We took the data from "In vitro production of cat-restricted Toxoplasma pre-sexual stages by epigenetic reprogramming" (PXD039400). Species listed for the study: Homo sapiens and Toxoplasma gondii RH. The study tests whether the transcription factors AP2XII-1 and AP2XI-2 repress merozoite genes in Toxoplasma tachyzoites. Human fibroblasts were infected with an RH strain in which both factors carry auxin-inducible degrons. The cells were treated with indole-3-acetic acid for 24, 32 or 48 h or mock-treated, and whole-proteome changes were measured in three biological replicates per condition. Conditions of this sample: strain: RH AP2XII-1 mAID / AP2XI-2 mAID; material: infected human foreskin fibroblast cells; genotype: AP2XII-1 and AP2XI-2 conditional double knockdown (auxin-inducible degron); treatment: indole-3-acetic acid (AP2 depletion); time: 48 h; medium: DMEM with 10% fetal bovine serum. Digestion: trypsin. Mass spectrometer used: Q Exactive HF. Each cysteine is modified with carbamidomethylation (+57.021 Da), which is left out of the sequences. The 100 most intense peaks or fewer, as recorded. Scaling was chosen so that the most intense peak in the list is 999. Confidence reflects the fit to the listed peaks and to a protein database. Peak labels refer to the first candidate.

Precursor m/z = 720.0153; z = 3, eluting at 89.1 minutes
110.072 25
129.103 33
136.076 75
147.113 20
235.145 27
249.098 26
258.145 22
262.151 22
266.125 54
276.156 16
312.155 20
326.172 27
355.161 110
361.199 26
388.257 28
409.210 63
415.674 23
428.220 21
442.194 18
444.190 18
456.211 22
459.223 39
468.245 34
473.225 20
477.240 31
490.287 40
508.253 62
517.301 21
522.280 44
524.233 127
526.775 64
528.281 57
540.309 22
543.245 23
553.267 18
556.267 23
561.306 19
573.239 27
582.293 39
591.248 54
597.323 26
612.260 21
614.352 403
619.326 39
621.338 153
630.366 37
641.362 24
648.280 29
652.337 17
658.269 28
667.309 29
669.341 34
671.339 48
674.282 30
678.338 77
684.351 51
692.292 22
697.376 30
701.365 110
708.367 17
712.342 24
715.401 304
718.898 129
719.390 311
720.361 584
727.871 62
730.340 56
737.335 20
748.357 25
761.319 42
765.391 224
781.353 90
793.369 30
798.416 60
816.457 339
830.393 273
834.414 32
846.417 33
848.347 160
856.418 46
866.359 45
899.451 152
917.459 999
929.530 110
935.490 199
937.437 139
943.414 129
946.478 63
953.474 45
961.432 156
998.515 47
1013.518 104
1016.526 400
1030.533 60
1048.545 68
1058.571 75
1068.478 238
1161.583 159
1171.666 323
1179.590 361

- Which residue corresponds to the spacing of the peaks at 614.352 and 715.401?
  A gap of 101.049 fits threonine (T), residue mass 101.048.

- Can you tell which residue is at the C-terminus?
  Lysine, written K.

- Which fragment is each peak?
  147.113 = y1 +K, 388.257 = y3 +QI, 517.301 = y4 +E, 614.352 = y5 +P, 715.401 = y6 +T, 917.459 = y8 +SD, 1016.526 = y9 +V, 1179.590 = y10 +Y, 591.248 = b6, 692.292 = b7 +T, 866.359 = b9 +SS, 129.103 = y1-H2O, 597.323 = y5-NH3, 899.451 = y8-H2O, 998.515 = y9-H2O, 1161.583 = y10-H2O, 444.190 = b5-H2O, 573.239 = b6-H2O, 674.282 = b7-H2O, 761.319 = b8-H2O, 848.347 = b9-H2O, 961.432 = b10-H2O, 355.161 = PEQ internal, 456.211 = TPEQ internal, 468.245 = PEQI internal, 136.076 = immonium Y

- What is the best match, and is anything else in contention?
  MSGSVETSSIYVSDTPEQIK
ID confidence: high
Could also be: none

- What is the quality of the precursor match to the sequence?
  Calculated m/z 720.0122 implies an error of +4.3 ppm.

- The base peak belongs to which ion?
  At m/z 917.459: y8, corresponding to the last 8 residues (SDTPEQIK), charge 1+.

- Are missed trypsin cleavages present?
  No.